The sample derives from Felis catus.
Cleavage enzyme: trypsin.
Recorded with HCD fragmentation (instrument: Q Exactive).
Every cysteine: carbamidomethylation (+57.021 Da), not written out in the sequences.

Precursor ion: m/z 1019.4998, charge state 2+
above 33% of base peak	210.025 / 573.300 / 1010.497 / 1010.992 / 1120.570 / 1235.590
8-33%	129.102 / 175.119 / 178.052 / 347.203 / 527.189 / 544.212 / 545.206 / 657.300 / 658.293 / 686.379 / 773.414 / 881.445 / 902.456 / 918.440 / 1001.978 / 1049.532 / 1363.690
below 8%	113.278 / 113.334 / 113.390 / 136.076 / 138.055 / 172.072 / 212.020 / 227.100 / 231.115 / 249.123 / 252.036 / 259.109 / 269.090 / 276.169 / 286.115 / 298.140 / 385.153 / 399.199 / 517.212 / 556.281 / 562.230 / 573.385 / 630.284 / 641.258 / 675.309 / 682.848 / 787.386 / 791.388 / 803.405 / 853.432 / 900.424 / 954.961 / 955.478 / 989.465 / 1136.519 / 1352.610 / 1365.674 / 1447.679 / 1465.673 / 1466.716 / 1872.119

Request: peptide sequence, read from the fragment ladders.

From precursor m/z 1019.4998 and charge 2+, the neutral mass comes to 2036.985 Da.

The y ladder begins at 19.018 (water plus a proton) and is read from the C-terminus:
y1 175.119: +156.101 = R
y2 276.169: +101.050 = T
y3 347.203: +71.034 = A
y5 573.300: +226.097 = maybe E + P; order not shown
y6 686.379: +113.079 = L/I
y7 773.414: +87.035 = S
y8 902.456: +129.042 = E
y9 1049.532: +147.076 = F
y10 1120.570: +71.038 = A
y11 1235.590: +115.020 = D
y12 1363.690: +128.100 = K
Difference between MH+ and the last y ion: 674.30 = an unread stretch

Reading the b ions from the N-terminus, with a proton (1.007) as the start:
b(n) 562.230: +561.223 = an unread stretch
b(n) 675.309: +113.079 = L/I
b(n) 803.405: +128.096 = K
b(n) 918.440: +115.035 = D
b(n) 989.465: +71.025 = A
b(n) 1136.519: +147.054 = F
b(n) 1352.610: +216.091 = maybe D + T, or E + S; order not shown

That gives [gap 561.223]LKDAFESL[gap 226.097]ATR; these steps do not settle the rest. Mass does not tell L from I, so L stands for either.

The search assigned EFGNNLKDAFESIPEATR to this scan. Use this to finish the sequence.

EFGNN accounts for the 561.223 gap (calc. 561.218).
PE accounts for the 226.097 gap (calc. 226.095).
Its calculated mass is 2036.980 Da, and the precursor gives 2036.985.

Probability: 99%
What each peak is: internal GN 172.072, y1 175.119, a2 249.123, b2-18 259.109, y2 276.169, internal GNN 286.115, internal PEA 298.140, y3 347.203, internal GNNL 399.199, b5-18 544.212, b5-17 545.206, y5-17 556.281, b5 562.230, y5 573.300, b6-18 657.300, b6-17 658.293, b6 675.309, y6 686.379, y7 773.414, y14-17^2 787.386, b7 803.405, y16^2 881.445, b8-18 900.424, y8 902.456, b8 918.440, y17^2 954.961, b9 989.465, prec-18^2 1010.497, prec-17^2 1010.992, y9 1049.532, y10 1120.570, b10 1136.519, y11 1235.590, b12 1352.610, y12 1363.690, b13-18 1447.679, b13 1465.673